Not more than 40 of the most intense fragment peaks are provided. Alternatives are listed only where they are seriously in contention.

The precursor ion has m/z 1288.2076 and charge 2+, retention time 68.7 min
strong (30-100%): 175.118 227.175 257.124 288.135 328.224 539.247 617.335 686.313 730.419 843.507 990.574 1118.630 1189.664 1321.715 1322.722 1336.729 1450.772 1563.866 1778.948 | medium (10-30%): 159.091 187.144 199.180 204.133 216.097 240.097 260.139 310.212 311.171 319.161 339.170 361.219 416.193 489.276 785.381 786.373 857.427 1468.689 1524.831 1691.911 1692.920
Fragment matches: 175.118 = y1 | 199.180 = a2 | 216.097 = internal QS | 227.175 = b2 | 257.124 = internal QQ | 310.212 = b3-H2O | 328.224 = b3 | 361.219 = y3 | 489.276 = y4 | 617.335 = y5 | 730.419 = y6 | 843.507 = y7 | 990.574 = y8 | 1118.630 = y9 | 1189.664 = y10 | 1336.729 = y11 | 1450.772 = y12 | 1563.866 = y13 | 1691.911 = y14 | 1692.920 = y14 iso1 | 1778.948 = y15
Best match: IITIGGNQSQINFAQFLLQQSVR
Conf.: 0.99
Close rivals: none
Modifications: none
Elemental formula: C115H187N33O34
Monoisotopic mass: 2574.3918 Da
Precursor mass error: +3.4 ppm
Matched intensity: 59%
Cleavages seen: 16 of 22
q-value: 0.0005

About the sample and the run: The protein sample was treated with trypsin for digestion. Data acquired on Orbitrap Fusion Lumos.